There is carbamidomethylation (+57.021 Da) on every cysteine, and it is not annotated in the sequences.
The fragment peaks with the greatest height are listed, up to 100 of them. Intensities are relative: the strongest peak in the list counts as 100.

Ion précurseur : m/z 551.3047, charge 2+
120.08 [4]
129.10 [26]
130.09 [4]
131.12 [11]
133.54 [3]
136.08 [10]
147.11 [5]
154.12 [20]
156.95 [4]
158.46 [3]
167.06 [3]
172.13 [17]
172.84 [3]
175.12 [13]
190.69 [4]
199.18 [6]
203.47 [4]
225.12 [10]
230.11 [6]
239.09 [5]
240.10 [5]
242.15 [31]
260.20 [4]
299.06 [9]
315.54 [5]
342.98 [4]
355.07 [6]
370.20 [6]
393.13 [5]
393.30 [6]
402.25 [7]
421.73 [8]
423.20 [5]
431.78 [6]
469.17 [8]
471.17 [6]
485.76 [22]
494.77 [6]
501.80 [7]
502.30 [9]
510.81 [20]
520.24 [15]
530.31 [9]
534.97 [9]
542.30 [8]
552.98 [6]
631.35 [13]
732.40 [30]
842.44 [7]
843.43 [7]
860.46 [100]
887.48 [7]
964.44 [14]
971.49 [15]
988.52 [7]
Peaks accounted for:
  175.12 y1
  402.25 y3
  530.31 y4
  631.35 y5
  732.40 y6
  860.46 y7
  988.52 y8
  494.77 y8(2+)
  242.15 b2
  370.20 b3
  842.44 y7-H2O
  843.43 y7-NH3
  421.73 y7-H2O(2+)
  971.49 y8-NH3
  485.76 y8-H2O(2+)
  225.12 b2-NH3
  542.30 prec-H2O(2+)
  230.11 internal QT
What it could be:
- IQQTTQNLR [99%]
Modified residues: none
Formula: C45H80N16O16
Calculated mass: 1100.5938 Da
Error: +0.9 ppm
Share of listed intensity explained: 51%
Bonds covered: 7 of 8
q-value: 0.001
Organism: Candida albicans
Order not shown by the fragments: N7-L8

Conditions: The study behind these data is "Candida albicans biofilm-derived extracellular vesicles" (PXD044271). Sample: Candida albicans. Experimental condition: strain: SC5314; material: biofilm-derived extracellular vesicles; medium: RPMI 1640 with HEPES; time: 48 h biofilm growth. Proteolysis: trypsin. Mass spectrometer used: Q Exactive HF.